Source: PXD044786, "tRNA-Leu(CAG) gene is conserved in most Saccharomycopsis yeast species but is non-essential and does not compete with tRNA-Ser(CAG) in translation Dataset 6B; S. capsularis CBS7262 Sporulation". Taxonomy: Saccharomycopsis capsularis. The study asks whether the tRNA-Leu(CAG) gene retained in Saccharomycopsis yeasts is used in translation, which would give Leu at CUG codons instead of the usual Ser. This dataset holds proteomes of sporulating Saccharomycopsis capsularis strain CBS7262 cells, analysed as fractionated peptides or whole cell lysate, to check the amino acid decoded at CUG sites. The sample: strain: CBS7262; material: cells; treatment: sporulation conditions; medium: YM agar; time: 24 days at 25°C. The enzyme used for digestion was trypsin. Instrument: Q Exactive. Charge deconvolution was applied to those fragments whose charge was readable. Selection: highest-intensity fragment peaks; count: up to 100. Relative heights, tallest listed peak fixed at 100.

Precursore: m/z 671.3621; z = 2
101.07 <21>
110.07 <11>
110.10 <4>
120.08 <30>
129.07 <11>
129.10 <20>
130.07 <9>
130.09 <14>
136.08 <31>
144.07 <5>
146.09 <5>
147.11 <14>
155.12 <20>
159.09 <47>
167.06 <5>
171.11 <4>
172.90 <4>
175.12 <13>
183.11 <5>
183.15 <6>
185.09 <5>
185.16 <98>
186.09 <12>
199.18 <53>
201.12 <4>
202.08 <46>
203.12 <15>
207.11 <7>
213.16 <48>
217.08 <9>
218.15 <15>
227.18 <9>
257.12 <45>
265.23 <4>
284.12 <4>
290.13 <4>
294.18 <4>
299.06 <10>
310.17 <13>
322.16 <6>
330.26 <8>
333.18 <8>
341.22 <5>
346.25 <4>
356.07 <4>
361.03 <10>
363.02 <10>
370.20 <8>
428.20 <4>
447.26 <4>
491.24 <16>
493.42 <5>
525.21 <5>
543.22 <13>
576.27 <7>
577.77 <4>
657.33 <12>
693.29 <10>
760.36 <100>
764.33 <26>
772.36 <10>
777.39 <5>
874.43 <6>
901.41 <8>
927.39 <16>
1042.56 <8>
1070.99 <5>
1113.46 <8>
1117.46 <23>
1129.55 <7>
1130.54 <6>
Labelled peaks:
- y1+, 147.11
- y2+, 218.15
- y3+, 333.18
- y5+, 576.27
- y7+, 760.36
- y11+, 1129.55
- b2+, 213.16
- b4+, 341.22
- y1-H2O+, 129.10
- y1-NH3+, 130.09
- y2-NH3+, 201.12
- a2+, 185.16
- internal AGQ, 257.12
- internal AGQI, 370.20
- internal PSGWD, 543.22
- Q immonium, 101.07
- W immonium, 159.09
Potential peptides:
* LVAGQIPSGWDAK | 0.99
Mods: none
Molecular formula: C61H96N16O18
Precursor mass error: +0.6 ppm
Cleavages seen: 7 of 12
Protein match: Fatty acid synthase subunit alpha (DASC09_027220, A0AAV5QKT0)
Protein positions: 1310-1322
Measured neutral mass: 1340.710 Da
Order taken from the database: L1-V2, A3-G4, Q5-I6, P7-S8, G9-W10